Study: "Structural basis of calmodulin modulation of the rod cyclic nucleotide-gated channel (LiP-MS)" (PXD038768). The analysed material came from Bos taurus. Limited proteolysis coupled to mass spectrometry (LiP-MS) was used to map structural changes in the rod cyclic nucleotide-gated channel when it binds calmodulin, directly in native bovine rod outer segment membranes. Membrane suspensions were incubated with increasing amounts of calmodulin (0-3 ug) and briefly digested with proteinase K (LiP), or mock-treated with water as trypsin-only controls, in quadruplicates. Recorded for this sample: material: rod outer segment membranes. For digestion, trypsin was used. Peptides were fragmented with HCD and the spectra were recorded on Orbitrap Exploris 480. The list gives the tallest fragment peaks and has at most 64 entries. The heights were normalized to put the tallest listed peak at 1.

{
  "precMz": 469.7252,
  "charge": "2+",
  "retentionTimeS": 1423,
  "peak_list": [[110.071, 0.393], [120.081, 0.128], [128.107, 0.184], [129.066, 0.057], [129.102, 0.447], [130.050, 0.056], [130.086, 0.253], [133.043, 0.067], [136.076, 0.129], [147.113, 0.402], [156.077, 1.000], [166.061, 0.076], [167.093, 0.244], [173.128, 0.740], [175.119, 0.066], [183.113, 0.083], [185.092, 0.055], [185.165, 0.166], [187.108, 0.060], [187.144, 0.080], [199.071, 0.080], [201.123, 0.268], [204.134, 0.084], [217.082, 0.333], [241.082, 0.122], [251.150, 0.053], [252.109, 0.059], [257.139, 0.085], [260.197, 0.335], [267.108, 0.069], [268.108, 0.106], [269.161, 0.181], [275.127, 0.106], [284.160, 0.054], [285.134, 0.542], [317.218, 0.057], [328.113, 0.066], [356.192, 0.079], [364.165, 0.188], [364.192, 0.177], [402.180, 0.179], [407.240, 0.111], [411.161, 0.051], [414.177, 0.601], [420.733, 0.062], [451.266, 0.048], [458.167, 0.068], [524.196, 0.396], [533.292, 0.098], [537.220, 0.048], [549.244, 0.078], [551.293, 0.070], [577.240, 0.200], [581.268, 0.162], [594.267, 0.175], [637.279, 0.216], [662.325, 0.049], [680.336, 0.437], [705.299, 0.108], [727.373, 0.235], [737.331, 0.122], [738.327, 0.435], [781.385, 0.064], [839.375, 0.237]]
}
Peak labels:
ion	m/z
y1+	147.113
y2+	204.134
y3+	364.165
y4+	524.196
y5+	637.279
y6+	738.327
y7+	839.375
b2+	201.123
y1-H2O+	129.102
y1-NH3+	130.086
y2-NH3+	187.108
b2-H2O+	183.113
b3-H2O+	284.160
a2+	173.128
imm. C(cam)	133.043
Assignment: VTTLC(+57.02)C(+57.02)GK
Est. probability: 99%
Next best: n/a
Mods: carbamidomethylation on C5 and carbamidomethylation on C6
Calculated mass: 937.4361 Da
Share of listed intensity explained: 33%
Bond coverage: 7 of 7
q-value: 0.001
Species: Bos taurus
Peptide ends: one end was not made by the enzyme